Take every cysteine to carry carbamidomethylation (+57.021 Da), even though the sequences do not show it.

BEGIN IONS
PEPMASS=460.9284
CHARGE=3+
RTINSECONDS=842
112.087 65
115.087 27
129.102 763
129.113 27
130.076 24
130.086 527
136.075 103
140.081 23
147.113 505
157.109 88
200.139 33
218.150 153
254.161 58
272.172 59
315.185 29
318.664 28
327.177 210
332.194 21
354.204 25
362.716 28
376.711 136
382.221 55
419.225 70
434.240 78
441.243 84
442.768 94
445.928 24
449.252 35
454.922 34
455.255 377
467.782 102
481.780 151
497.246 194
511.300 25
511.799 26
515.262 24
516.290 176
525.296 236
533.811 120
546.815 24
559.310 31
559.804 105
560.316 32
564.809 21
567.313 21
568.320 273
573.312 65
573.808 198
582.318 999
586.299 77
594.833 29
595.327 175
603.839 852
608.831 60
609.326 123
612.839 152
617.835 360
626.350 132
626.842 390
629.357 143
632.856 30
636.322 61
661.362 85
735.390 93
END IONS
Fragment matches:
112.09 Imm-R-NH3
129.10 y1-H2O
129.11 a1
130.09 y1-NH3
147.11 y1
200.14 y2-H2O
218.15 y2
254.16 b2
315.19 y6++
318.66 b5-NH3++
327.18 b5++
332.19 y3
376.71 b6++
382.22 b3
419.23 y4
442.77 y8++
454.92 parent-H2O+++
455.26 parent-NH3+++
481.78 b8++
497.25 b4
516.29 b9-H2O++
525.30 b9++
573.31 b10-H2O++
573.81 b10-NH3++
582.32 b10++
603.84 y11-H2O++
608.83 b11-H2O++
609.33 b11-NH3++
612.84 y11++
617.84 b11++
629.36 y6
636.32 b5-NH3
735.39 b6-NH3
Assignment: RPQDRVPLSNAK (confidence 99%)
Intensity explained: 75%; Protein match: Aconitate hydratase A (acnA, Q0RP21); Position in protein: 372-383; Species: Frankia alni; Precursor neutral mass: 1379.763 Da; Order not fixed by the main ion series: P7-L8

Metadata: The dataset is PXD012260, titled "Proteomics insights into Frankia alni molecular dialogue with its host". Derived from Frankia alni ACN14a. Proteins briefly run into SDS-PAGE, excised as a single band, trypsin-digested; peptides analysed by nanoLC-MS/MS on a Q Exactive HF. Sample details: strain: ACN14a. The sample was digested using trypsin.